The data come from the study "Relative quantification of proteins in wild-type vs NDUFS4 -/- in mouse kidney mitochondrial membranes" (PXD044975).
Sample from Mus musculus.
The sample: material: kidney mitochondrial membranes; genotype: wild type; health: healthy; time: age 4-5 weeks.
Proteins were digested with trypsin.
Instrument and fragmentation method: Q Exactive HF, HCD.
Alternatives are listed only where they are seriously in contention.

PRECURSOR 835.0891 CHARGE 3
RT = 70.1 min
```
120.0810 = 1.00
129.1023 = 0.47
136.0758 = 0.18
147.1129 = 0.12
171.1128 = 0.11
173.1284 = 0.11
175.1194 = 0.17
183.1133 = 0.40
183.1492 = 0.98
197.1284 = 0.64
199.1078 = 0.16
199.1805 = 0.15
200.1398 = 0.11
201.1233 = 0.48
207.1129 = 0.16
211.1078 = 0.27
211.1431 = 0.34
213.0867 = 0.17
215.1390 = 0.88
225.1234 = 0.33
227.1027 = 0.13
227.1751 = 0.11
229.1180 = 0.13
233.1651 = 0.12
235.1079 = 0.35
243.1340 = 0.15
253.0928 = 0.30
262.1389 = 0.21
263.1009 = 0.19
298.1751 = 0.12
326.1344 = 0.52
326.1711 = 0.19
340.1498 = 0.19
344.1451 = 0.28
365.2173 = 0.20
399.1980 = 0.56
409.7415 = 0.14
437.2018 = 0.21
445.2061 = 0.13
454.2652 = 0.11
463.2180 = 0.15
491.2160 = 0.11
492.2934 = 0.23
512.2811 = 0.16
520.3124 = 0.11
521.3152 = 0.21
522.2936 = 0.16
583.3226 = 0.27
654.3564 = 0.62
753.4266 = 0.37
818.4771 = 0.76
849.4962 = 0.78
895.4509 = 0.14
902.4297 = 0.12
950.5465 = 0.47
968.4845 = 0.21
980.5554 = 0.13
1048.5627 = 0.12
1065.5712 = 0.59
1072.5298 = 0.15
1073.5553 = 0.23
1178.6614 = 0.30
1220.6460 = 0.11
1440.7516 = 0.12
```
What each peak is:
147.11	y1+ +K
262.14	y2+ +D
399.20	y3+ +H
512.28	y4+ +I
583.32	y5+ +A
654.36	y6+ +A
753.43	y7+ +V
980.56	y9+ +NL
968.48	y17++
1073.56	y19++ +PI
243.13	b2+ +EI
129.10	y1-H2O+
225.12	b2-H2O+
340.15	b3-H2O+
437.20	b4-H2O+
215.14	a2+
326.17	int IDP
120.08	immonium F
Rank 1: EIDPIFGTMKDFENLVAAIHDK 99%
PTMs: none | Formula: C113H175N27O35S | Theoretical neutral mass: 2502.2465 Da | Error: -0.4 ppm | Bonds covered: 11 of 21 | Source protein: Amino acid transporter heavy chain SLC3A1 (Slc3a1, Q91WV7) | Location: 181-202 | Measured neutral mass: 2502.245 Da